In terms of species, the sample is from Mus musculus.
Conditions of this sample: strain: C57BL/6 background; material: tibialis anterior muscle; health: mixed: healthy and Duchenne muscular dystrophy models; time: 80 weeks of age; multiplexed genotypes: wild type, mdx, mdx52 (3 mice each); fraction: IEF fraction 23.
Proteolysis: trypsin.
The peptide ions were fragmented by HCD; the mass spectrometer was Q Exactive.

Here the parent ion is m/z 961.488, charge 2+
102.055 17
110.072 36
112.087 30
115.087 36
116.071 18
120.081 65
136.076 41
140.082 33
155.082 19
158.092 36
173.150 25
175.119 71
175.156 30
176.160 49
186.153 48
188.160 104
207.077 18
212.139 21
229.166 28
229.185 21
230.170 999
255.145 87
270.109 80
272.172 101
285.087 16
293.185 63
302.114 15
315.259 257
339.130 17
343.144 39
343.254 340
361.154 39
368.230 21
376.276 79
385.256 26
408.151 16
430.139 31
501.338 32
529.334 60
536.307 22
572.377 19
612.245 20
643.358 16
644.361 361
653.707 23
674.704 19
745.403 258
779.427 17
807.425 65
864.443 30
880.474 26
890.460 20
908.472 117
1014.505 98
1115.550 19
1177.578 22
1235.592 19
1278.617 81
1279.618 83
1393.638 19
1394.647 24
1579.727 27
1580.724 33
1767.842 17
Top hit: [TMT6plex]-IWDYTPGDC[Carbamidomethyl]SILPR
Estimated confidence: 0.99
Modified residues: a TMT 6/10/11-plex tag on the N-terminus and carbamidomethylation on C9
Precursor neutral mass: 1920.961 Da
Residues the ladder does not order: P6-D8, C9-I11
Peaks accounted for:
102.055 17 ?
110.072 36 ?
112.087 30 imm R-NH3
115.087 36 ?
116.071 18 ?
120.081 65 ?
136.076 41 imm Y
140.082 33 ?
155.082 19 internal PG
158.092 36 y1-NH3
173.150 25 ?
175.119 71 y1
175.156 30 ?
176.160 49 ?
186.153 48 ?
188.160 104 ?
207.077 18 ?
212.139 21 ?
229.166 28 ?
229.185 21 ?
230.170 999 tag ion
255.145 87 y2-NH3
270.109 80 internal PGD
272.172 101 y2
285.087 16 ?
293.185 63 ?
302.114 15 internal WD
315.259 257 a1
339.130 17 ?
343.144 39 internal C[Carbamidomethyl]SI-H2O
343.254 340 b1
361.154 39 internal C[Carbamidomethyl]SI
368.230 21 y3-NH3
376.276 79 ?
385.256 26 y3
408.151 16 ?
430.139 31 internal PGDC[Carbamidomethyl]
501.338 32 a2
529.334 60 b2
536.307 22 ?
572.377 19 ?
612.245 20 ?
643.358 16 ?
644.361 361 b3
653.707 23 ?
674.704 19 ?
745.403 258 y6
779.427 17 a4
807.425 65 b4
864.443 30 ?
880.474 26 a5
890.460 20 b5-H2O
908.472 117 b5
1014.505 98 y9
1115.550 19 y10
1177.578 22 b8
1235.592 19 ?
1278.617 81 y11
1279.618 83 y11 iso1
1393.638 19 y12
1394.647 24 y12 iso1
1579.727 27 y13
1580.724 33 y13 iso1
1767.842 17 ?